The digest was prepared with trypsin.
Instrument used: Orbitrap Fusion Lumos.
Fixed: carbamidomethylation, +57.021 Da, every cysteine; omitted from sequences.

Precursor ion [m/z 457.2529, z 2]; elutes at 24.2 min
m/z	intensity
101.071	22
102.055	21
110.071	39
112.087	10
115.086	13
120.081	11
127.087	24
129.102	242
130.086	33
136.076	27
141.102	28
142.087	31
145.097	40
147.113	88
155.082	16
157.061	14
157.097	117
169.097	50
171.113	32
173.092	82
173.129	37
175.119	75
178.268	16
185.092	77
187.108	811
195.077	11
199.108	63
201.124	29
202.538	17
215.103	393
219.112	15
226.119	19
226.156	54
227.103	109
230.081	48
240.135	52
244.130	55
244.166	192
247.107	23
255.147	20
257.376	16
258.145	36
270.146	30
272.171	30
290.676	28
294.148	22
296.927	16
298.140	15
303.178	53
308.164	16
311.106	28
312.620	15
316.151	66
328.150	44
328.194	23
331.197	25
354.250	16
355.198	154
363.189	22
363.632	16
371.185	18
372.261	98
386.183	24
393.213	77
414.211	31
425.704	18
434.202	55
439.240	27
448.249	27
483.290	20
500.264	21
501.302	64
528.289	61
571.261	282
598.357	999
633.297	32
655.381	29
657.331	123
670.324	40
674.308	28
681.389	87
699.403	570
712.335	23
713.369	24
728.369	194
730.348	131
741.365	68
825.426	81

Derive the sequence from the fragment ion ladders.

The precursor's neutral mass is 912.491 Da, given m/z 457.2529 and charge 2+.

y ions, from the C-terminus, starting at water plus a proton (19.018):
y1 147.113: +128.095 = K
y2 244.166: +97.053 = P
y3 372.261: +128.095 = K
y4 501.302: +129.041 = E
y5 598.357: +97.055 = P
y6 699.403: +101.046 = T
From the last y ion up to MH+: 214.10 = a gap that fits D + V (order open)

For the b series, read from the N-terminus and start from a proton (1.007):
b2 215.103: +214.096 = a gap that fits D + V (order open)
b3 316.151: +101.048 = T

Reading, N- to C-terminus: [214.096]TPEKPK (unresolved stretches are given as masses).

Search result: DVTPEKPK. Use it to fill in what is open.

214.096 Da is DV, whose residues add up to 214.095.
Peptide mass: 912.492 Da (calculated).

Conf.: 99%
Matched peaks:
y(1) 147.113
y(2) 244.166
y(3) 372.261
y(4) 501.302
y(5) 598.357
y(6) 699.403
b(2) 215.103
b(3) 316.151
y(1)-H2O 129.102
y(1)-NH3 130.086
y(2)-H2O 226.156
y(3)-H2O 354.250
y(4)-H2O 483.290
y(5)-H2O 2+ 290.676
y(6)-H2O 681.389
b(3)-H2O 298.140
a(2) 187.108
precursor-H2O 2+ 448.249
int TP-CO 171.113
int VT-CO 173.129
int TP 199.108
int VT 201.124
int PE 227.103
int EK-H2O 240.135
int EK 258.145
int TPE 328.150
int PEK 355.198
imm(E) 102.055